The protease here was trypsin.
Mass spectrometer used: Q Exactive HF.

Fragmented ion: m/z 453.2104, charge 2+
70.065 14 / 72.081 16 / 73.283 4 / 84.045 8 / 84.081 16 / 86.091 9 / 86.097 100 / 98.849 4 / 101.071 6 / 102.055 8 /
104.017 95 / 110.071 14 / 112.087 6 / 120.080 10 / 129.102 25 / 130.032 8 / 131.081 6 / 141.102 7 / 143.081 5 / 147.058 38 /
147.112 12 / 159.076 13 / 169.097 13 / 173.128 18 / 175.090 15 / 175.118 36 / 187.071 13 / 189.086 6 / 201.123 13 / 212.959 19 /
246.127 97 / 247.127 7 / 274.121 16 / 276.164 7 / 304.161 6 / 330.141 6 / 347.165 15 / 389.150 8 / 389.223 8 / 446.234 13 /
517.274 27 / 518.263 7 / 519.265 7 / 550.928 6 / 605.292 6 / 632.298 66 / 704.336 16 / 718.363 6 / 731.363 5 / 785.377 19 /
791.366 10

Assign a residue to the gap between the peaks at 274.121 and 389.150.
A residue mass of 115.027, that of aspartate (D), matches the observed gap of 115.029.

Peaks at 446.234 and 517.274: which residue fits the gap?
The observed gap, 71.040, agrees with the residue mass of alanine (A), 71.037.

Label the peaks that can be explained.
ion	m/z
y1	175.118
y3	347.165
y4	446.234
y5	517.274
y6	632.298
y7	731.363
b2	274.121
b3	389.150
y3-17	330.141
a1	147.058
a2	246.127
V immonium	72.081
R-17 immonium	112.087

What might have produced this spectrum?
1) C(+71.04)VDAVGDR - 99%

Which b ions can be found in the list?
b2 and b3.

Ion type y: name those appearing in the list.
y1, y3, y4, y5, y6 and y7.

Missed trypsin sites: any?
No.

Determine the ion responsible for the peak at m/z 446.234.
Peak at m/z 446.234, assigned y4: the last 4 residues (VGDR), charge 1+.